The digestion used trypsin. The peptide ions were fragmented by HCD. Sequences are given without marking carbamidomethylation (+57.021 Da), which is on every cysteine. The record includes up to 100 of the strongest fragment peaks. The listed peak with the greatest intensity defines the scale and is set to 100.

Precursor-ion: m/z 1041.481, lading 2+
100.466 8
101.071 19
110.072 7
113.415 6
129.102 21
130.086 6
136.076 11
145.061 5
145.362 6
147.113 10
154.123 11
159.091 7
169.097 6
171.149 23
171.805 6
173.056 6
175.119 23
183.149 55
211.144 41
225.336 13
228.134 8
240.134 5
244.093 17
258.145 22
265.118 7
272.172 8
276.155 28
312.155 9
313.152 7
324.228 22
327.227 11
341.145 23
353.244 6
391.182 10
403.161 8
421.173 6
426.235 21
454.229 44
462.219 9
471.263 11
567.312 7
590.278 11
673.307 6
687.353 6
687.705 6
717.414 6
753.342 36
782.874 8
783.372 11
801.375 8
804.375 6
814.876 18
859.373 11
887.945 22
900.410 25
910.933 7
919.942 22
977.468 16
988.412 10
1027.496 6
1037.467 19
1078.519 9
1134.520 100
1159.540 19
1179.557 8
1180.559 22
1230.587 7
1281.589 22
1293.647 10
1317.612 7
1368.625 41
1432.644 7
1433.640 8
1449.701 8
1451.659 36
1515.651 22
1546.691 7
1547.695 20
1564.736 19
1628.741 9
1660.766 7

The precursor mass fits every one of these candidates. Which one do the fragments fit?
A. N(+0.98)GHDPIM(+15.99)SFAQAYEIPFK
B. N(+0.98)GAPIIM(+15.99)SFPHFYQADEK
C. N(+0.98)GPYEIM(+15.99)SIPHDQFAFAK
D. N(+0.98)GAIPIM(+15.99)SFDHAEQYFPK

B fits best.

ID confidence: almost certain
Fragment assignments:
147.113  y(1)
276.155  y(2)
391.182  y(3)
462.219  y(4)
590.278  y(5)
753.342  y(6)
900.410  y(7)
1037.467  y(8)
1134.520  y(9)
1281.589  y(10)
1368.625  y(11)
1515.651  y(12)
1628.741  y(13)
814.876  y(13)++
919.942  y(15)++
173.056  b(2)
244.093  b(3)
341.145  b(4)
454.229  b(5)
567.312  b(6)
801.375  b(8)
129.102  y(1)-H2O
130.086  y(1)-NH3
258.145  y(2)-H2O
1451.659  y(12)-CH4SO
1564.736  y(13)-CH4SO
782.874  y(13)-CH4SO++
887.945  y(15)-CH4SO++
910.933  y(15)-H2O++
783.372  b(8)-H2O
1027.496  b(10)-H2O
145.061  a(2)
313.152  a(4)
426.235  a(5)
169.097  AP internal
183.149  PI-CO internal
211.144  PI internal
324.228  PII internal
471.263  PIIM(+15.99) internal
673.307  PHFYQ internal
101.071  immonium Q
110.072  immonium H
136.076  immonium Y